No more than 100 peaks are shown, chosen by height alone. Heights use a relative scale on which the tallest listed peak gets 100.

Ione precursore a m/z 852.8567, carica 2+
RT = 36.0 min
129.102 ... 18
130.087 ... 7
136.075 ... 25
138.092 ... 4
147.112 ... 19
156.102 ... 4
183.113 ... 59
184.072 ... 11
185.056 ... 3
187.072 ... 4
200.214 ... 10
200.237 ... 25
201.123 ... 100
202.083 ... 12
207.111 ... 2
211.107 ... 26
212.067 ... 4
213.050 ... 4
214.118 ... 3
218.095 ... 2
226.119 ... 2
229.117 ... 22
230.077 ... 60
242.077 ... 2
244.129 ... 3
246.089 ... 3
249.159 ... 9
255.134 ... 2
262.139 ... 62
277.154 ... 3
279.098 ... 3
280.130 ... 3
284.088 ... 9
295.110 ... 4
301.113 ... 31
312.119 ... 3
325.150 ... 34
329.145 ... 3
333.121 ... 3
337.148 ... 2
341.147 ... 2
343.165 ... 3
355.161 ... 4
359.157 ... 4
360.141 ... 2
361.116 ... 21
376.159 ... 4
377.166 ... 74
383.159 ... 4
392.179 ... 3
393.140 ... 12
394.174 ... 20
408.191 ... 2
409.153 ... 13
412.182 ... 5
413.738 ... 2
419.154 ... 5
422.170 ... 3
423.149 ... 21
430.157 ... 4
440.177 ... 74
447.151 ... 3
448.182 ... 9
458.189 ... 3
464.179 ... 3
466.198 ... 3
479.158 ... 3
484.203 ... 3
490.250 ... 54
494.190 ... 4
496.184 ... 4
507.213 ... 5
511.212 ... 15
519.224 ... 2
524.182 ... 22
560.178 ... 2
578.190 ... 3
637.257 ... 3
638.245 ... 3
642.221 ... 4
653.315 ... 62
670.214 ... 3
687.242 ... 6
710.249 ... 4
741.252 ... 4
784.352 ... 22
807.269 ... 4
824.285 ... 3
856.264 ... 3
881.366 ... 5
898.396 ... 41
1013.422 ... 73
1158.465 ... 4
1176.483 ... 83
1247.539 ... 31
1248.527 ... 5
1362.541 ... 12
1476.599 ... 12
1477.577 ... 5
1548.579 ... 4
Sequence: EVNDAYDNMYIDDK (confidence 0.99)
Calculated monoisotopic mass: 1703.6985 Da | Precursor mass error: +0.2 ppm | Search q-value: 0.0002 | Neutral mass: 1703.699 Da
Assignments: 129.10 is y1-18, 130.09 is y1-17, 136.08 is Imm-Y, 147.11 is y1, 187.07 is internal DA, 201.12 is a2, 202.08 is internal ND-28, 211.11 is b2-18, 214.12 is internal VN, 218.10 is internal NM-28, 229.12 is b2, 230.08 is internal ND, 244.13 is y2-18, 246.09 is internal NM, 249.16 is internal YI-28, 262.14 is y2, 277.15 is internal YI, 279.10 is internal YD, 295.11 is internal MY, 301.11 is internal NDA, 325.15 is b3-18, 329.15 is internal VND, 343.17 is b3, 359.16 is y3-18, 360.14 is y3-17, 361.12 is internal DNM, 377.17 is y3, 392.18 is internal YID, 393.14 is internal YDN, 408.19 is internal MYI, 409.15 is internal NMY, 440.18 is b4-18, 458.19 is b4, 464.18 is internal NDAY, 490.25 is y4, 507.21 is y8^2, 511.21 is b5-18, 524.18 is internal YDNM, 653.32 is y5, 784.35 is y6, 881.37 is y7-17, 898.40 is y7, 1013.42 is y8, 1158.47 is y9-18, 1176.48 is y9, 1362.54 is y11, 1476.60 is y12

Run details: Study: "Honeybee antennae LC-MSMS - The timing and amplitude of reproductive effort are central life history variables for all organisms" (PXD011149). Sampled organism(s): Apis mellifera. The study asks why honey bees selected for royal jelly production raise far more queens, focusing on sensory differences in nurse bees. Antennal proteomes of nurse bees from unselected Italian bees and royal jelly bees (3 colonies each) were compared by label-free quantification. The digesting enzyme was trypsin. MS used: Q Exactive.